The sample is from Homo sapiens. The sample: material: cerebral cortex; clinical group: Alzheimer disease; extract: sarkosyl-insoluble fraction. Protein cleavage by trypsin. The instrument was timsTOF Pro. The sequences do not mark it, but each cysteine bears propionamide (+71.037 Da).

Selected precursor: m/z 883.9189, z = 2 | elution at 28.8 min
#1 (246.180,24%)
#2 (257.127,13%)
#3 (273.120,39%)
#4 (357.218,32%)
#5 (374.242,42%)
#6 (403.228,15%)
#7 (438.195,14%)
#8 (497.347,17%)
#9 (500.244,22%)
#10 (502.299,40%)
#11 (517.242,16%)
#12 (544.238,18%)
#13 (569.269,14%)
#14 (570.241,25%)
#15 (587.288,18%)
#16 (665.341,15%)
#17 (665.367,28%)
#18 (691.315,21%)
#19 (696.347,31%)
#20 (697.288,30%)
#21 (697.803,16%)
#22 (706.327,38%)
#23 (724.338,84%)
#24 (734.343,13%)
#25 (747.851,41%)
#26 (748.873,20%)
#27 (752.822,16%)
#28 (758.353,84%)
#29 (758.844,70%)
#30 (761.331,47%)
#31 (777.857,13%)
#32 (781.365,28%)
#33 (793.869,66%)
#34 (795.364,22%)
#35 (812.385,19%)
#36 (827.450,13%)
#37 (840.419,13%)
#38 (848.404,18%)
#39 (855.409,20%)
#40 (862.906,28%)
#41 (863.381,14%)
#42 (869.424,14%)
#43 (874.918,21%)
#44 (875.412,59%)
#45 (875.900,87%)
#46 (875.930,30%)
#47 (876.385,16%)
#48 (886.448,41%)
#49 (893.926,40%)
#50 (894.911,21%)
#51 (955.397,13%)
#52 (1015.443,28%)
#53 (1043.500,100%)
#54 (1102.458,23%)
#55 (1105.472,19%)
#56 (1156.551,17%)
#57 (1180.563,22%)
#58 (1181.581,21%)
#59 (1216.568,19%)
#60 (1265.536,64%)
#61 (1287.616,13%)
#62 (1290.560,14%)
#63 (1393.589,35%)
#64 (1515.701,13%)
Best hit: SGQLNSHGCFYQQVK
ID confidence: confident
Other contenders: none found
Share of listed intensity explained: 51%; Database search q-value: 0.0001; Source protein: Alpha-2-macroglobulin (A2M, P01023)
Peak annotations:
- y2, 246.180
- int(QQ), 257.127
- b3, 273.120
- y3-NH3, 357.218
- y3, 374.242
- b5, 500.244
- y4, 502.299
- b6-H2O, 569.269
- b6-NH3, 570.241
- b6, 587.288
- y5, 665.367
- y11++, 691.315
- a7, 696.347
- b12++, 697.288
- b7-H2O, 706.327
- b7, 724.338
- y12++, 747.851
- b13-NH3++, 752.822
- b13++, 761.331
- b8, 781.365
- p-H2O++, 874.918
- p-NH3++, 875.412
- b9, 955.397
- y8, 1043.500
- b10, 1102.458
- y9, 1180.563
- b11, 1265.536
- b12, 1393.589